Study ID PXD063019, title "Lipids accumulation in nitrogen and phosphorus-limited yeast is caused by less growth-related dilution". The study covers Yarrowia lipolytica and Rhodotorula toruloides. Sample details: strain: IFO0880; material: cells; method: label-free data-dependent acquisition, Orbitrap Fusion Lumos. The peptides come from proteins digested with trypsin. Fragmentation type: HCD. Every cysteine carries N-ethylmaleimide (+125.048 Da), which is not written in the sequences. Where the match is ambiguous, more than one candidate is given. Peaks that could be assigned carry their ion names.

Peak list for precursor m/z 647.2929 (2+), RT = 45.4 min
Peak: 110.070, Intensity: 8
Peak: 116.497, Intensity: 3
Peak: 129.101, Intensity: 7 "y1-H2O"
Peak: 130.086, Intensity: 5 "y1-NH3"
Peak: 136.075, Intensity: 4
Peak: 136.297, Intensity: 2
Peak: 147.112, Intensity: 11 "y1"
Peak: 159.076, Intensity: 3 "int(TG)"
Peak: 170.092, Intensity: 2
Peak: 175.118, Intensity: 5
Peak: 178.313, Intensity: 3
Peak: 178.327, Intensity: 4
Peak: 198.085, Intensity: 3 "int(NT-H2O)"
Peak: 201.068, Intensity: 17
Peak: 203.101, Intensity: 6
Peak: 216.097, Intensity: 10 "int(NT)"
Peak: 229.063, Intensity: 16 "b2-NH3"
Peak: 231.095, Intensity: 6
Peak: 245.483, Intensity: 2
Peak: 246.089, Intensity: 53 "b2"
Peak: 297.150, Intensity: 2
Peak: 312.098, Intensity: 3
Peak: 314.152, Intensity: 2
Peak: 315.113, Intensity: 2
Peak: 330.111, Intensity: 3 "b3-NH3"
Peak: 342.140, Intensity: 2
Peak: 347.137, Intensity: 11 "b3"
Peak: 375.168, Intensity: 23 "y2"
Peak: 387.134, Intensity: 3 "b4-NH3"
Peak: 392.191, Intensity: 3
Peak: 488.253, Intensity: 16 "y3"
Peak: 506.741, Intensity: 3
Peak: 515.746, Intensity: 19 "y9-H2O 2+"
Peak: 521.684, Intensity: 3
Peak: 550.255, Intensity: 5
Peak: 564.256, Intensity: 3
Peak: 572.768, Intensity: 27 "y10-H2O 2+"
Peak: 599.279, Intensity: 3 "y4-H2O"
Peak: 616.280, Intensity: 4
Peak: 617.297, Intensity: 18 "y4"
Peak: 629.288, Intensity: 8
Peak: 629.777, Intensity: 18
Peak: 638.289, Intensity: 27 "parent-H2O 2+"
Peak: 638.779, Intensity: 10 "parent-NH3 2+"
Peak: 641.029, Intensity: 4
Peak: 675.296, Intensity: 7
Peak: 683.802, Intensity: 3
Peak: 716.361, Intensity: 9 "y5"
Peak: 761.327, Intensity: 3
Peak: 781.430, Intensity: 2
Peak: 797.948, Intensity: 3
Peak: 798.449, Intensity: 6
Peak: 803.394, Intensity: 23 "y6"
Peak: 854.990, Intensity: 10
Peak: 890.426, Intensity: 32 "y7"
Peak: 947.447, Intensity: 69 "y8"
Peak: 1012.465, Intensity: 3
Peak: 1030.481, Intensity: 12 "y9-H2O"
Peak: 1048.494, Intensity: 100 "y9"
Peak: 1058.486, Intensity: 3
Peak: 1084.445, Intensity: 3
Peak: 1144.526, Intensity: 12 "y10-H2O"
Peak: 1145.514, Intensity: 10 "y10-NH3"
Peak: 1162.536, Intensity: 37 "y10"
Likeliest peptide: MNTGSSVELCK (0.99)
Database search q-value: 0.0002
Neutral mass: 1292.571 Da
Order taken from the database: none